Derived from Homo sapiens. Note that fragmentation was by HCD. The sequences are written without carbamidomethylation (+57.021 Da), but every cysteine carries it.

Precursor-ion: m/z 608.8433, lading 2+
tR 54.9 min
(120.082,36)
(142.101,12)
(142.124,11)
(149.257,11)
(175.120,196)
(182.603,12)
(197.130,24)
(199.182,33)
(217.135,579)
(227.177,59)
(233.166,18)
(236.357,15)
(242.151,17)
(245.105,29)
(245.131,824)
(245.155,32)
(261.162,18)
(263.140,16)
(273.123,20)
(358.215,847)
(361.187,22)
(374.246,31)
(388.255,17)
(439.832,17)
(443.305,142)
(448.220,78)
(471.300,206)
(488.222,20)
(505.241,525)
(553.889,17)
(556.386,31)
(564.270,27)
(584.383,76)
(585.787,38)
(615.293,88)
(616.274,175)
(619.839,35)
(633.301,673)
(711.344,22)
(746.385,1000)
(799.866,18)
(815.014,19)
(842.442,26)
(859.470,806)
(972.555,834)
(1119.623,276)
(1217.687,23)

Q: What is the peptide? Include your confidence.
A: PFLLLQGSADR
How sure: 99%

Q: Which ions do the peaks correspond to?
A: 746.385 (y7); 358.215 (b3); 972.555 (y9); 245.131 (b2); 859.470 (y8); 633.301 (y6); 217.135 (a2); 505.241 (y5); 1119.623 (y10); 471.300 (b4); 175.120 (y1); 616.274 (y6-NH3); 443.305 (a4); 615.293 (y6-H2O); 448.220 (y4); 584.383 (b5); 227.177 (int(LL)); 120.082 (F immonium); 199.182 (int(LL-CO)); 556.386 (a5); 374.246 (int(FLL)); 842.442 (y8-NH3); 361.187 (y3); 273.123 (y2-NH3); 261.162 (int(FL)); 233.166 (int(FL-CO)); 242.151 (int(LQ))

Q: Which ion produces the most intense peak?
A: That peak, m/z 746.385, is y7: the last 7 residues (LQGSADR), charge 1+.

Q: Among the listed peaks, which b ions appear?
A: b2, b3, b4 and b5.

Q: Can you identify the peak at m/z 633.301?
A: m/z 633.301 represents y6, namely the last 6 residues (QGSADR), charge 1+.